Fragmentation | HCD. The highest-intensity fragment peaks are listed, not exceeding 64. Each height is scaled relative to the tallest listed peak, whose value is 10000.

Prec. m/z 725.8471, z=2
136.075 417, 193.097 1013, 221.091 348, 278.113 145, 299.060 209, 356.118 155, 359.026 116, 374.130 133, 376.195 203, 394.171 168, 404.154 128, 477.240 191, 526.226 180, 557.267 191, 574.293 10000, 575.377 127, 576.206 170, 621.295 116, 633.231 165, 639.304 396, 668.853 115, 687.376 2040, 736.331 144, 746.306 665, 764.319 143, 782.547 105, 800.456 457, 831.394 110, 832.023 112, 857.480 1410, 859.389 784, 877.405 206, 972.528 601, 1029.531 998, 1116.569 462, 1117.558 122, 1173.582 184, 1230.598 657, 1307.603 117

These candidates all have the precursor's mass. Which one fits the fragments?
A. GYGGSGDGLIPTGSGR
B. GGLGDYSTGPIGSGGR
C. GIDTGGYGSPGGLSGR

A - GYGGSGDGLIPTGSGR.

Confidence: very high, 99%
Fragment ions: 136.075 [imm(Y)], 193.097 [a2], 221.091 [b2], 278.113 [b3], 376.195 [y4], 404.154 [b5-18], 477.240 [y5], 557.267 [y6-17], 574.293 [y6], 576.206 [b7-18], 633.231 [b8-18], 687.376 [y7], 746.306 [b9-18], 764.319 [b9], 800.456 [y8], 857.480 [y9], 859.389 [b10-18], 877.405 [b10], 1029.531 [y11], 1116.569 [y12], 1173.582 [y13], 1230.598 [y14]